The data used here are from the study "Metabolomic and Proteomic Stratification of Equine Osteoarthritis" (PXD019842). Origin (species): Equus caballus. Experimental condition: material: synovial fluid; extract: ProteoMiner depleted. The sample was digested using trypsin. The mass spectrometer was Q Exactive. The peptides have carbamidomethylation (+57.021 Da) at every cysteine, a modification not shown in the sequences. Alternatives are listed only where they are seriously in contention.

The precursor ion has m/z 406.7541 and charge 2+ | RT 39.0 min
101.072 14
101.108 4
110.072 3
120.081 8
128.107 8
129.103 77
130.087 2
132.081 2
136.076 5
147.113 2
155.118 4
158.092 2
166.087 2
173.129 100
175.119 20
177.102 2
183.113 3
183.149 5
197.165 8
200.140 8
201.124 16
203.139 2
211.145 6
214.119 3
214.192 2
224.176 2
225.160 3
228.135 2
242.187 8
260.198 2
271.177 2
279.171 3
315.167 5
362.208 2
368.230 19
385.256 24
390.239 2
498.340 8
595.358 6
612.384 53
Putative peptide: TVNIPLR
Confidence: very high
Calculated monoisotopic mass: 811.4916 Da | Error: +2.5 ppm | Bonds covered: 4 of 6 | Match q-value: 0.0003 | Protein: Adiponectin A (C1QB, F7BUV8) | Protein positions: 128-134 | Species: Equus caballus | Observed mass: 811.494 Da | Residues the ladder does not order: T1-V2, P5-L6
Fragment annotation:
101.072 14 none
101.108 4 none
110.072 3 none
120.081 8 none
128.107 8 none
129.103 77 none
130.087 2 none
132.081 2 none
136.076 5 none
147.113 2 none
155.118 4 none
158.092 2 y1-NH3
166.087 2 none
173.129 100 a2
175.119 20 y1
177.102 2 none
183.113 3 b2-H2O
183.149 5 IP-CO internal
197.165 8 none
200.140 8 NI-CO internal
201.124 16 b2
203.139 2 none
211.145 6 IP internal
214.119 3 VN internal
214.192 2 none
224.176 2 none
225.160 3 none
228.135 2 NI internal
242.187 8 none
260.198 2 none
271.177 2 y2-NH3
279.171 3 none
315.167 5 b3
362.208 2 none
368.230 19 y3-NH3
385.256 24 y3
390.239 2 none
498.340 8 y4
595.358 6 y5-NH3
612.384 53 y5